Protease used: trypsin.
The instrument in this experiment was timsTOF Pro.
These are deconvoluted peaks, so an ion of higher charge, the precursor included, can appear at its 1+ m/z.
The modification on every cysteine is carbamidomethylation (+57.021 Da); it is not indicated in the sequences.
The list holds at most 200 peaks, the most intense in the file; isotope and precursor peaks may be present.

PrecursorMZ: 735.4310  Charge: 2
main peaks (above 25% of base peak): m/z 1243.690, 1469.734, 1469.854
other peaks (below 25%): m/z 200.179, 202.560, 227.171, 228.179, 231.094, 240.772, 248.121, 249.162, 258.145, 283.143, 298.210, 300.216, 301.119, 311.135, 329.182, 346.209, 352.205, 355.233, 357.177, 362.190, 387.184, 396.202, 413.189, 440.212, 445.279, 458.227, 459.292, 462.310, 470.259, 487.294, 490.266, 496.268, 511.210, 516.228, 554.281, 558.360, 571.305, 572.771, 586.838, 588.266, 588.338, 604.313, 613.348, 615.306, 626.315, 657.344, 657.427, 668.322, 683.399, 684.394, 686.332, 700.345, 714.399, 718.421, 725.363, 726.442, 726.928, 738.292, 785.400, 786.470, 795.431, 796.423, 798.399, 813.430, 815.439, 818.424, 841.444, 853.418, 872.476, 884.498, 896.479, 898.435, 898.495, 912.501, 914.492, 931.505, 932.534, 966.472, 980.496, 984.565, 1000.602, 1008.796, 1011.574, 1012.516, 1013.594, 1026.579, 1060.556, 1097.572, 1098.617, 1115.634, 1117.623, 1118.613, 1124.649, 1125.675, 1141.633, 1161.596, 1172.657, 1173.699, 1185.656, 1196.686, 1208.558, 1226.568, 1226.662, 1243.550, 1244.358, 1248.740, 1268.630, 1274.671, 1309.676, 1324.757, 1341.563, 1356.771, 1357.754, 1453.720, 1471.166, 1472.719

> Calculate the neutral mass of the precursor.
Computed: 1468.847 Da. Method: (m/z − 1.00728) × 2.

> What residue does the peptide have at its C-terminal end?
Lysine, K.

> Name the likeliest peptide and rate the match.
* IIAGDK[hydroxyisobutyryl]EVVIAQK, strong, 90%

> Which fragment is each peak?
b2 (227.171) | y2-NH3 (258.145) | b3 (298.210) | y3-NH3 (329.182) | y3 (346.209) | b4 (355.233) | int(IAGD) (357.177) | int(GDK[hydroxyisobutyryl]) (387.184) | int(AGDK[hydroxyisobutyryl]) (458.227) | y4 (459.292) | b5 (470.259) | int(GDK[hydroxyisobutyryl]E) (516.228) | y5 (558.360) | y10^2+ (586.838) | y11-H2O^2+ (613.348) | y6 (657.427) | b6 (684.394) | prec-NH3^2+ (726.928) | y7 (786.470) | b7-H2O (795.431) | b7-NH3 (796.423) | b7 (813.430) | b8 (912.501) | y8 (1000.602) | b9 (1011.574) | y9-NH3 (1098.617) | y9 (1115.634) | b10 (1124.649) | y10 (1172.657) | y11-NH3 (1226.662) | y11 (1243.690) | y12 (1356.771) | prec (1469.854)

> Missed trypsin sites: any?
None present.